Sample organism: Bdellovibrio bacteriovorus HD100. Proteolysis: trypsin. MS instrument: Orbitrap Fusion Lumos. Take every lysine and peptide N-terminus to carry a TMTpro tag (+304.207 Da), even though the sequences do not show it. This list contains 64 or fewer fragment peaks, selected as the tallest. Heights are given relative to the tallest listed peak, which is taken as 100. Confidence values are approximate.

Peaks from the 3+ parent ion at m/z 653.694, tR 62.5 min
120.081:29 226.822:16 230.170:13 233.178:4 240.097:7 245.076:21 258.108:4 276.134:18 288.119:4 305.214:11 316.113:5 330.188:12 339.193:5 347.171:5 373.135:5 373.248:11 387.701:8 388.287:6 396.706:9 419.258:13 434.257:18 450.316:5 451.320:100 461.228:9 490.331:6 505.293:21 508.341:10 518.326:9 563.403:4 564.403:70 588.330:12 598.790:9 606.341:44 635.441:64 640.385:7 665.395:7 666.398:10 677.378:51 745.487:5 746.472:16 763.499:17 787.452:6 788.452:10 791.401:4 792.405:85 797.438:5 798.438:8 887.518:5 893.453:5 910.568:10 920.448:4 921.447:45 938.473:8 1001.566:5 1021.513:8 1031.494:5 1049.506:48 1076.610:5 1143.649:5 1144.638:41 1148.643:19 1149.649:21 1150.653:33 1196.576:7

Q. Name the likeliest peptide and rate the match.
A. EATADEQFQALK - 0.99

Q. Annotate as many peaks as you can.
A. 451.32 y1 | 564.40 y2 | 635.44 y3 | 763.50 y4 | 910.57 y5 | 434.26 b1 | 505.29 b2 | 606.34 b3 | 677.38 b4 | 792.41 b5 | 921.45 b6 | 1049.51 b7 | 1196.58 b8 | 745.49 y4-H2O | 746.47 y4-NH3 | 1149.65 y7-H2O | 588.33 b3-H2O | 1031.49 b7-H2O | 893.45 a6 | 1021.51 a7 | 240.10 internal-EQ-H2O | 245.08 internal-DE | 258.11 internal-EQ | 276.13 internal-QF | 288.12 internal-TAD | 316.11 internal-ADE | 347.17 internal-FQA | 373.14 internal-DEQ | 120.08 imm(F) | 305.21 cleaved tag